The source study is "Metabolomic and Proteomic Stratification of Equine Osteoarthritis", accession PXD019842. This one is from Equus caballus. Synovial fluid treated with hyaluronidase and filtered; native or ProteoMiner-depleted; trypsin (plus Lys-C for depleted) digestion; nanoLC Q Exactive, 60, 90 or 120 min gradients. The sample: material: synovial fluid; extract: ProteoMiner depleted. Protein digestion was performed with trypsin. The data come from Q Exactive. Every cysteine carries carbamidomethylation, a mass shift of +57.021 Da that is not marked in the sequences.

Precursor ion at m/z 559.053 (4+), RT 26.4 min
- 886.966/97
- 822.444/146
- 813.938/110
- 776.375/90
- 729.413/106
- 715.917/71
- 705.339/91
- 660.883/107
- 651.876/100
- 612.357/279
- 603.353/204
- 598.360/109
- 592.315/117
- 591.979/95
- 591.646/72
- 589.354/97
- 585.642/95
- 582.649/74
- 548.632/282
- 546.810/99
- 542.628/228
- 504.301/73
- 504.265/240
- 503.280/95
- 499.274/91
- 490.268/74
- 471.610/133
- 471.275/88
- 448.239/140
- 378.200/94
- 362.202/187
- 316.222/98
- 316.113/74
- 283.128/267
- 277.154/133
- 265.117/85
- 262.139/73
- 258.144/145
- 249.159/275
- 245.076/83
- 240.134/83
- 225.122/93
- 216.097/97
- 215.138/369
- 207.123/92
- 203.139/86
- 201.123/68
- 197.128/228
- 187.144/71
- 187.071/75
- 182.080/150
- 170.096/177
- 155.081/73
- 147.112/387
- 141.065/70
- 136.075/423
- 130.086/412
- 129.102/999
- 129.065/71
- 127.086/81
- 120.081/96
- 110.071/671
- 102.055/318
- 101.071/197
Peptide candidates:
- ELEELRARLLPHADEVSQK: 99%
Molecular formula: C96H161N29O32; Theoretical neutral mass: 2232.1862 Da; Intensity explained: 60%; Bonds covered: 9 of 18; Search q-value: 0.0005
Peak labels: 129.102 y_1-H2O+; 110.071 immonium H; 130.086 y_1-NH3+; 147.112 y_1+; 215.138 a_2+; 102.055 a_1+; 548.632 b_14+++; 612.357 b_10++; 603.353 b_10-H2O++; 101.071 immonium Q; 362.202 y_3+; 822.444 b_14++; 258.144 y_2-NH3+; 592.315 b_15+++ iso2; 813.938 b_14-NH3++; 660.883 b_11++; 729.413 b_12++; 651.876 b_11-H2O++; 546.810 b_9-H2O++; 216.097 SQ internal; 886.966 b_15++; 591.979 b_15+++ iso1; 225.122 b_2-H2O+; 499.274 b_8++; 705.339 y_6+; 776.375 y_7+; 245.076 DE internal; 187.071 AD internal; 316.113 ADE internal; 490.268 b_8-H2O++; 591.646 b_15+++